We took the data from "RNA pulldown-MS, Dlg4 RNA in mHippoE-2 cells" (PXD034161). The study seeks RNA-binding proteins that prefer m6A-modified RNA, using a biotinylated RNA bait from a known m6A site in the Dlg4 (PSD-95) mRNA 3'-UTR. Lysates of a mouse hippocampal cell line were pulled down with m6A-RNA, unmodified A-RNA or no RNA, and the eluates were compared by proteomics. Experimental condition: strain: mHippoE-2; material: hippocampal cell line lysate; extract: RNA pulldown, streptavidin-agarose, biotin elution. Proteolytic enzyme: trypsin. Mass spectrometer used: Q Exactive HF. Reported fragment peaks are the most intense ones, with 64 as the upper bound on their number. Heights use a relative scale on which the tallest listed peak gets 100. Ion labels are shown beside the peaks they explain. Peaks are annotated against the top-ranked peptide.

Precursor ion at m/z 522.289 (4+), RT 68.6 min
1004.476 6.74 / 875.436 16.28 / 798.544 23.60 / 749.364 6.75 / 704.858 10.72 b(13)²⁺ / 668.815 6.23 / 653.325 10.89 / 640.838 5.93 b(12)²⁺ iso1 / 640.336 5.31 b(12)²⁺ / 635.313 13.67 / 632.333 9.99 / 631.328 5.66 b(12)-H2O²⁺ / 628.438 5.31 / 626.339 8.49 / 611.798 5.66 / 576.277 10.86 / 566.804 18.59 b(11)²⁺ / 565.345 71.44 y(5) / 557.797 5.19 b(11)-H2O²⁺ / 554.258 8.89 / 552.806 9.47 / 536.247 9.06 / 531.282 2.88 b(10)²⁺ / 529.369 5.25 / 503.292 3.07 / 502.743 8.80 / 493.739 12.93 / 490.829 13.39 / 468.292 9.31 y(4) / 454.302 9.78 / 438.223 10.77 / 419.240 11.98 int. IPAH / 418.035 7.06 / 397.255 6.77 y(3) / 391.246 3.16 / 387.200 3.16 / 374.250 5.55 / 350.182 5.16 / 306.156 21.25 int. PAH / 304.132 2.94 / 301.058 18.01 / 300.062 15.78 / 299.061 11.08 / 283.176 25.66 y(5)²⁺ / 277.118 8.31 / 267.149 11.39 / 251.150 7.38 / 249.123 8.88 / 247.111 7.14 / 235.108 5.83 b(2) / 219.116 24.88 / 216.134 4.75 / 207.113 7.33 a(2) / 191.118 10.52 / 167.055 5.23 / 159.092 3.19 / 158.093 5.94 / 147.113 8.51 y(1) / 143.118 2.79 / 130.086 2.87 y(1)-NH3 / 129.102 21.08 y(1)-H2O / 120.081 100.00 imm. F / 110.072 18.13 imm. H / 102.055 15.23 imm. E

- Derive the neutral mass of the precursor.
  2085.127 Da = 4 × (m/z − 1.00728).

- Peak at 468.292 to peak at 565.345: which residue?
  Observed 97.053, residue mass 97.053, matched to proline (P).

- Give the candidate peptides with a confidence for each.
  FSKN(+0.98)GKDLGLAFEIPAHIK
Estimated confidence: very likely